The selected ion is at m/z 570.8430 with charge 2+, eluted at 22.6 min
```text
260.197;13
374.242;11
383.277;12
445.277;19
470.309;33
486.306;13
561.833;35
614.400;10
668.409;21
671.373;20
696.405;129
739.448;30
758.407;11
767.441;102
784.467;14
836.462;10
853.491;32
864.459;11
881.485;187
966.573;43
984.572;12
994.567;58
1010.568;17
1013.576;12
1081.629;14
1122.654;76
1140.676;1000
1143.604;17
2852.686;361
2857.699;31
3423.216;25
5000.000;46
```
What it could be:
- RLISPEANIK | 50%
- RLISPEANLK | 50%
Measured neutral mass: 1139.671 Da
Explained peaks for the first candidate: 1140.676 is precursor, 881.485 is b8, 696.405 is b6, 767.441 is b7, 994.567 is b9, 966.573 is a9, 561.833 is precursor-H2O^2+, 470.309 is b4, 853.491 is a8, 739.448 is a7, 668.409 is a6, 671.373 is y6, 445.277 is y4, 260.197 is y2, 383.277 is b3, 984.572 is y9, 864.459 is b8-NH3, 758.407 is y7, 374.242 is y3

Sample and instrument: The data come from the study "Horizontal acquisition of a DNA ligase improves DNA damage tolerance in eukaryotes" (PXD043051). Sample: Adineta vaga. Proteins were digested with trypsin. Source instrument: timsTOF Pro.